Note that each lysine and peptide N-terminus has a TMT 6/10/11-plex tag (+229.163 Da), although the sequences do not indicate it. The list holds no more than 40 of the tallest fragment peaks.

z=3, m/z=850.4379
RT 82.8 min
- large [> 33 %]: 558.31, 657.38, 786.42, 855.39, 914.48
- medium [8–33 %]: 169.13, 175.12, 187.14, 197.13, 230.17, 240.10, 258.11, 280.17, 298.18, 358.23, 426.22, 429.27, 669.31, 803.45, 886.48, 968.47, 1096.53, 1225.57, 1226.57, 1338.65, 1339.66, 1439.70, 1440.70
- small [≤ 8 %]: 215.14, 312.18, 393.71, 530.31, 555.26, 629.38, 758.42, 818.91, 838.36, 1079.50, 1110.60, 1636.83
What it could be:
1. QAEVEQPVTLEQIWNENHR (firm, 99%)
Modifications: only the fixed ones
Error: +1.8 ppm
Intensity explained: 96%
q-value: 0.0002
Source protein: 2-(3-amino-3-carboxypropyl)histidine synthase subunit 2 (Dph2, Q9VFE9)
Protein's organism: Drosophila melanogaster
Matched peaks: {"914.48": "b(6)", "558.31": "b(3)", "786.42": "b(5)", "657.38": "b(4)", "855.39": "y(6)", "280.17": "internal PVT-H2O", "169.13": "internal PV-CO", "175.12": "y(1)", "1440.70": "y(11) M+1", "968.47": "y(7)", "1096.53": "y(8)", "298.18": "internal PVT", "669.31": "y(5)", "886.48": "a(6)", "230.17": "whole tag", "1226.57": "y(9) M+1", "1225.57": "y(9)", "358.23": "b(1)", "1439.70": "y(11)", "429.27": "b(2)", "426.22": "y(3)", "240.10": "internal EQ-H2O", "197.13": "internal PV", "1339.66": "y(10) M+1", "258.11": "internal EQ", "187.14": "internal TL-CO", "1338.65": "y(10)", "215.14": "internal TL", "312.18": "y(2)", "758.42": "a(5)", "1079.50": "y(8)-NH3", "629.38": "a(4)", "530.31": "a(3)", "555.26": "y(4)", "838.36": "y(6)-NH3", "1110.60": "b(8)"}

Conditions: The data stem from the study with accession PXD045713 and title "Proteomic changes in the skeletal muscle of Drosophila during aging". The sample was taken from Drosophila melanogaster. Sample conditions: run type: fraction series; strain: w1118; material: thorax (skeletal muscle), male; mixed conditions: age 1 week and 8 weeks; fraction: 9. Proteolysis was carried out with trypsin. For these measurements the instrument was Orbitrap Fusion and fragmentation was done by HCD.